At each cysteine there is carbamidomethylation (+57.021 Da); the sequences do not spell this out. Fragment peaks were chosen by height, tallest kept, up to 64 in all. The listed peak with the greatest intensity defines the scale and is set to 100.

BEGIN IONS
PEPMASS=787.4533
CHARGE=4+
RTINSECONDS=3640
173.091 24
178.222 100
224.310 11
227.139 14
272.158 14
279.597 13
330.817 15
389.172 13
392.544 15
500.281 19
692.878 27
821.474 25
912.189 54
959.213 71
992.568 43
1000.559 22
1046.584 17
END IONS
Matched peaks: 500.281 -> y10++; 692.878 -> y15++; 1046.584 -> y22++; 821.474 -> y25+++ +LTR; 959.213 -> y30+++; 173.091 -> b2+ +TA; 272.158 -> b3+ +V
Proposed peptide: TAVAAGTLLTRPDVVALIASGGLPKGDALATAR, probability 60%
Observed mass: 3145.784 Da

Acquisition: The specimen is from Mycolicibacterium smegmatis. Recorded for this sample: material: cells; genotype: wild type (untagged); time: stationary phase (24 h); medium: Middlebrook 7H9 with 0.2% glycerol and 0.05% Tween 80; extract: anti-FLAG immunoprecipitation eluate. Digestion enzyme: trypsin. Acquisition: HCD on Orbitrap Fusion Lumos.